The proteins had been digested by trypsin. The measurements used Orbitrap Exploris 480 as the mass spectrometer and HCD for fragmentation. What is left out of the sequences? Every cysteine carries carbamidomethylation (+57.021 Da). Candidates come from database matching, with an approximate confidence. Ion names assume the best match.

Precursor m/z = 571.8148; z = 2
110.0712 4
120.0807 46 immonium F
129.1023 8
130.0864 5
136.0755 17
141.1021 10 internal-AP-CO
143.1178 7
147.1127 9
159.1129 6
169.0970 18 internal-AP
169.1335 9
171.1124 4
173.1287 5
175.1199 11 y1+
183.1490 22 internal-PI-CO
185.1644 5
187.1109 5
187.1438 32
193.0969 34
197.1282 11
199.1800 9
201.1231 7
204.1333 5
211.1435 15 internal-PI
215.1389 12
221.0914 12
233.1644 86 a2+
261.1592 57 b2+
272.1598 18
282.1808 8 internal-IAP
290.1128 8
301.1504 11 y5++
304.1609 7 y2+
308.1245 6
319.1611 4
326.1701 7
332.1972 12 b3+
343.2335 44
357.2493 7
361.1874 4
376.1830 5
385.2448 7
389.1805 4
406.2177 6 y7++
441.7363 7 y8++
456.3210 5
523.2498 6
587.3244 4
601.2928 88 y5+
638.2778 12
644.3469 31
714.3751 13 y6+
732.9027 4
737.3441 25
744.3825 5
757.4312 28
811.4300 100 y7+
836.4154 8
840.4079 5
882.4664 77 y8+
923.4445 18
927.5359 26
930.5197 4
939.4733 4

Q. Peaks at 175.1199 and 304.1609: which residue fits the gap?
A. Gap 129.0410: glutamate (E), residue mass 129.0426.

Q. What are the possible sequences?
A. FIAPIPAEER (0.99)
Likely co-fragmented peptide: TIGIIGGGQLGR [z=2] - b2+ 215.1389, b3+ 272.1598, b4+ 385.2448, y6+ 587.3244, y7+ 644.3469, y8+ 757.4312, y10+ 927.5359